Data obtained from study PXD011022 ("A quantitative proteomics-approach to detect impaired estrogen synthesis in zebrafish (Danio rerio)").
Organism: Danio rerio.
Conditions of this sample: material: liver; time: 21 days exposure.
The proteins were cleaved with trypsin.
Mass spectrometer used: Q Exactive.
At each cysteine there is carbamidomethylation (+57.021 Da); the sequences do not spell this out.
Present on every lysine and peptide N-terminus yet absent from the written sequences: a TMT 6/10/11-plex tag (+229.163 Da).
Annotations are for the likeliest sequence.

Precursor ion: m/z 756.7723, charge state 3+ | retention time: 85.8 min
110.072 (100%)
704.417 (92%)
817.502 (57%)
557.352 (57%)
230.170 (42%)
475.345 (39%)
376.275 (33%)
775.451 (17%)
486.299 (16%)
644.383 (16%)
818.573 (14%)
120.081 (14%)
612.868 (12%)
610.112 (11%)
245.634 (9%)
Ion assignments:
  110.07 imm H
  704.42 b4
  817.50 b5
  557.35 b3
  230.17 intact tag
  475.35 y2
  376.28 y1
  775.45 y5
  120.08 imm F
First choice: VVEFIHQGIQIGQDVK (confidence 90%)
Mods: only the fixed ones
Error: -4.1 ppm
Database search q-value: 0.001
Protein match: glycine hydroxymethyltransferase (shmt2, A9LDD9)
Residues: 432-447
Organism: Danio rerio
Measured neutral mass: 2267.295 Da